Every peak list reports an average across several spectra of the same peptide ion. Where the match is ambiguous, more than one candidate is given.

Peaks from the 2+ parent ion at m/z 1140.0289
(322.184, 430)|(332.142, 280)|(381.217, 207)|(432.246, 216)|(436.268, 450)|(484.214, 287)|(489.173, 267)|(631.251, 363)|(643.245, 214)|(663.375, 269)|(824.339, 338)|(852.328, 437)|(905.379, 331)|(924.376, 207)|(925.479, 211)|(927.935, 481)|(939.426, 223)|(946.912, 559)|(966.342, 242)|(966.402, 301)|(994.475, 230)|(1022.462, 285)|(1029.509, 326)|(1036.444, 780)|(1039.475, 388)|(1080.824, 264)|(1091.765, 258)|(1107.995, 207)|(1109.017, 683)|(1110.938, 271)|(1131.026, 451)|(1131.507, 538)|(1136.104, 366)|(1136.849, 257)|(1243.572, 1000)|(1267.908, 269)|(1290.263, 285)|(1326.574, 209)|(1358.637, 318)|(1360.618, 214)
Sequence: AMALNM[Oxidation]GM[Oxidation]LASYDQSVELFR 90%
PTMs: oxidation on M6 and oxidation on M8; Elemental formula: C97H155N25O32S3; Stretches of unproven order: A1-L4, N5-M8, L9-A10, S11-S15, V16-L18, F19-R20
Assigned peaks: 1243.572 (y10); 1036.444 (b10); 946.912 (y16 2+); 1131.507 (precursor-NH3 2+); 852.328 (b8); 322.184 (y2); 631.251 (b6-NH3); 824.339 (a8); 484.214 (b5-NH3); 663.375 (y5)

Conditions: The sample is from Zea mays. Fragment ions were generated by CID.